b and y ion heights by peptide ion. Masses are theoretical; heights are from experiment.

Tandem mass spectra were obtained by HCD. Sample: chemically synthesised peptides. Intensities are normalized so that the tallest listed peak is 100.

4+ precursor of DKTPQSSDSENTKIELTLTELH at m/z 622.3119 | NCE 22
156.08,16.3[y1]  173.09,1.3[b3++]  244.13,15.9[b2]  250.13,8.7[y4++]  269.16,10.2[y2]
285.65,16.6[b5++]  306.67,20.8[y5++]  329.16,7.4[b6++]  345.18,13.9[b3]  357.20,20.9[y6++]
372.68,5.5[b7++]  398.20,14.0[y3]  413.74,8.5[y7++]  430.19,12.2[b8++]  442.23,2.1[b4]
473.55,1.8[b13+++]  473.71,6.5[b9++]  499.25,100.0[y4]  538.23,3.8[b10++]  543.29,3.3[y14+++]
554.26,14.6[b15+++]  570.29,16.1[b5]  591.95,9.5[b16+++]  598.85,5.0[y10++]  610.64,8.6[y16+++]
612.34,58.8[y5]  625.64,23.1[b17+++]  639.65,5.5[y17+++]  649.37,6.3[y11++]  657.32,21.1[b6]
663.33,4.6[b18+++]  697.01,4.3[b19+++]  706.39,34.1[y12++]  709.82,7.7[b13++]  713.38,35.7[y6]
714.69,11.3[y19+++]  744.35,2.4[b7]  748.37,15.3[y20+++]  766.37,9.5[b14++]  770.91,15.7[y13++]
814.43,31.1[y14++]  826.47,10.4[y7]  830.89,48.6[b15++]  859.38,6.1[b8]  871.94,30.2[y15++]
887.43,39.2[b16++]  915.46,14.9[y16++]  937.95,33.0[b17++]  958.98,18.6[y17++]  994.49,5.8[b18++]

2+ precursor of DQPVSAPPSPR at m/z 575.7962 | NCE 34
175.12,2.1[y1]  244.09,57.3[b2]  272.17,4.3[y2]  277.16,6.9[y5++]  312.68,0.4[y6++]
341.15,9.0[b3]  359.20,1.4[y3]  405.73,0.5[y8++]  440.21,3.9[b4]  454.25,46.6[y9++]
456.26,7.7[y4]  518.28,0.7[y10++]  527.25,0.9[b5]  553.31,100.0[y5]  598.28,0.5[b6]
624.35,22.7[y6]  711.38,99.9[y7]  810.45,15.8[y8]  907.50,66.7[y9]

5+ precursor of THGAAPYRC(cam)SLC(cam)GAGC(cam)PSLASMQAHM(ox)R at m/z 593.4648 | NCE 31
175.12,7.1[y1]  230.11,1.1[y3++]  239.11,35.2[b2]  265.63,1.0[y4++]  268.13,2.0[b6++]
296.14,5.2[b3]  322.15,5.2[y2]  367.17,8.7[b4]  367.83,1.9[b10+++]  405.53,1.3[b11+++]
415.53,34.9[y11+++]  427.72,1.9[b8++]  438.21,18.6[b5]  438.69,7.2[y7++]  458.87,1.4[b12+++]
459.21,11.2[y3]  468.88,3.7[y12+++]  474.21,15.8[y8++]  477.88,2.6[b13+++]  501.56,3.4[b14+++]
507.73,3.2[b9++]  511.56,1.1[y14+++]  520.57,2.5[b15+++]  530.25,12.9[y4]  530.75,15.7[y9++]
535.26,1.3[b6]  551.25,28.5[b10++]  574.27,20.2[y10++]  607.79,21.9[b11++]  622.80,100.0[y11++]
658.31,11.0[y5]  687.81,17.0[b12++]  702.81,5.0[y12++]  716.32,54.9[b13++]  731.32,8.5[y13++]
751.84,23.5[b14++]  766.84,3.2[y14++]  780.35,22.8[b15++]  789.35,9.0[y6]  795.35,3.8[y15++]
860.36,5.7[b16++]  876.38,13.9[y7]  947.42,12.5[y8]  1060.50,2.9[y9]  1147.53,2.8[y10]
1214.57,2.4[b11]  1244.59,2.3[y11]  1321.58,5.2[b25++]

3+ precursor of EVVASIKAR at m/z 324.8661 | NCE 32
175.12,43.1[y1]  187.63,1.9[y3++]  229.12,1.5[b2]  244.17,13.6[y4++]  246.16,28.9[y2]
287.69,39.7[y5++]  323.21,50.4[y6++]  372.74,11.6[y7++]  374.25,100.0[y3]  487.34,39.9[y4]
574.37,88.6[y5]  645.40,54.4[y6]  744.47,2.5[y7]

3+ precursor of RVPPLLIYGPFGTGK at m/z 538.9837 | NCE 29
147.11,0.6[y1]  177.12,3.3[b3++]  204.13,1.9[y2]  225.64,4.4[b4++]  256.18,4.2[b2]
282.19,0.9[b5++]  303.67,11.0[y6++]  305.18,3.7[y3]  332.18,1.9[y7++]  338.73,5.9[b6++]
353.23,2.9[b3]  362.20,7.8[y4]  395.27,2.9[b7++]  413.71,5.2[y8++]  476.80,0.5[b8++]
509.27,3.6[y5]  563.37,45.8[b5]  606.32,25.3[y6]  663.35,56.4[y7]  676.45,100.0[b6]
789.53,35.0[b7]  826.41,57.9[y8]  939.49,11.9[y9]  952.60,0.5[b8]  1009.62,1.8[b9]
1052.58,3.0[y10]

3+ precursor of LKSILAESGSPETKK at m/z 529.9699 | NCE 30
147.11,24.3[y1]  242.19,23.1[b2]  275.21,3.1[y2]  301.68,32.0[y5++]  329.22,4.8[b3]
345.20,11.6[y6++]  373.71,7.3[y7++]  376.26,7.9[y3]  417.22,25.4[y8++]  442.30,3.8[b4]
481.74,9.2[y9++]  505.30,5.8[y4]  517.26,16.2[y10++]  555.39,7.7[b5]  573.80,31.4[y11++]
602.35,45.5[y5]  626.42,11.5[b6]  630.35,9.0[y12++]  673.86,100.0[y13++]  737.91,22.9[y14++]
746.40,30.3[y7]  755.47,8.8[b7]  833.44,38.8[y8]  962.48,18.8[y9]  1033.52,14.3[y10]
1146.60,5.2[y11]

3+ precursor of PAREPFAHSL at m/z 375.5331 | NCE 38
110.07,100.0[imm. H]  132.10,9.2[y1]  163.10,2.6[b3++]  169.10,2.5[b2]  219.13,5.6[y2]
227.62,5.3[b4++]  276.15,5.2[b5++]  325.20,7.7[b3]  349.68,1.9[b6++]  356.19,2.6[y3]
385.20,0.8[b7++]  454.24,14.3[b4]  551.29,3.4[b5]  698.36,9.9[b6]  769.40,8.6[b7]

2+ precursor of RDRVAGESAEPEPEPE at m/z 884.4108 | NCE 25
245.11,22.8[y2]  272.14,13.9[b2]  428.24,2.7[b3]  471.21,15.5[y4]  536.26,6.9[b10++]
584.79,1.5[b11++]  598.34,1.5[b5]  649.31,54.5[b12++]  697.30,24.5[y6]  697.84,2.8[b13++]
762.36,100.0[b14++]  784.41,5.6[b7]  810.88,3.3[b15++]  942.48,4.0[b9]  984.42,3.3[y9]
1071.52,20.2[b10]  1297.61,8.1[b12]  1496.69,6.9[y14]

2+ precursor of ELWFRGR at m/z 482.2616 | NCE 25
175.12,17.6[y1]  232.14,9.0[y2]  243.13,5.3[b2]  361.20,24.9[y5++]  417.74,100.0[y6++]
535.31,6.9[y4]  721.39,7.8[y5]  732.38,6.0[b5]  789.40,6.7[b6]